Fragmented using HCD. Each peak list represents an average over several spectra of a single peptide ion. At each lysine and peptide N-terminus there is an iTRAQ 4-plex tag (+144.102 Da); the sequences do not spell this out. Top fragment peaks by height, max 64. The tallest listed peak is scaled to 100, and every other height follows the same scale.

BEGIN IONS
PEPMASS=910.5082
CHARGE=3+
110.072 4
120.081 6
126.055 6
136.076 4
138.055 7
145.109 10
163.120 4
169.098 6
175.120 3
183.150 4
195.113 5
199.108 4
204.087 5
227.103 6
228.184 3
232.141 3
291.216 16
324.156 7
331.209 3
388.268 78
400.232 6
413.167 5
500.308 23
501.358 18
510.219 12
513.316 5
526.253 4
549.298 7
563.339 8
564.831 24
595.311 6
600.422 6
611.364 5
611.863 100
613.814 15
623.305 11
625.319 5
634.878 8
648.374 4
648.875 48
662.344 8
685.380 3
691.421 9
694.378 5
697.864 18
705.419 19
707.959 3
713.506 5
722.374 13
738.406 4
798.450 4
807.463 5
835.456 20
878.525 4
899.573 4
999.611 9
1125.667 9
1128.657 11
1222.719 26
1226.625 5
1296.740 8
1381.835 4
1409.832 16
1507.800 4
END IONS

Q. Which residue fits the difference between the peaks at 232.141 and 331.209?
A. The spacing comes out at 99.068. That corresponds to valine (V), residue mass 99.068.

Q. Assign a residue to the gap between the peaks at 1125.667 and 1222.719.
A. The separation is 97.052, consistent with proline (P) at residue mass 97.053.

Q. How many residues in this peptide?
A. Number of residues: 21.

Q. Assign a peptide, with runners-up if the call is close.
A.
* SVS[Phospho]LVKDEPALPPEGELVLPK: confident

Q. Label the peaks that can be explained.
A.
  145.109 intact tag
  169.098 int(PA)
  195.113 int(PP)
  199.108 int(EP-CO)
  227.103 int(EP)
  232.141 b1
  291.216 y1
  324.156 int(PPE)
  331.209 b2
  388.268 y2
  400.232 b3-H3PO4
  413.167 int(DEPA)
  500.308 b7-H3PO4++
  501.358 y3
  510.219 int(PPEGE)
  513.316 b4-H3PO4
  526.253 int(PEGEL)
  549.298 b7++
  563.339 y9++
  564.831 b8-H3PO4++
  600.422 y4
  611.863 y10++
  613.814 b8++
  623.305 int(PPEGEL)
  625.319 int(PEGELV)
  648.875 b10-H3PO4++
  662.344 b9++
  697.864 b10++
  705.419 b11-H3PO4++
  713.506 y5
  899.573 y7
  999.611 b7-H3PO4
  1125.667 y9
  1128.657 b8-H3PO4
  1222.719 y10
  1226.625 b8
  1296.740 b10-H3PO4
  1409.832 b11-H3PO4
  1507.800 b11

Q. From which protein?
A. NHS-like protein 2 (Nhsl2, B1AXH1), residues 573 to 593.

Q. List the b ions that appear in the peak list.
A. b1, b2, b7, b8, b9, b10 and b11.

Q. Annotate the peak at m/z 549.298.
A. The ion b7++ accounts for m/z 549.298: the first 7 residues (SVSLVKD), charge 2+.

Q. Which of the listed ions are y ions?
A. y1, y2, y3, y4, y5, y7, y9 and y10.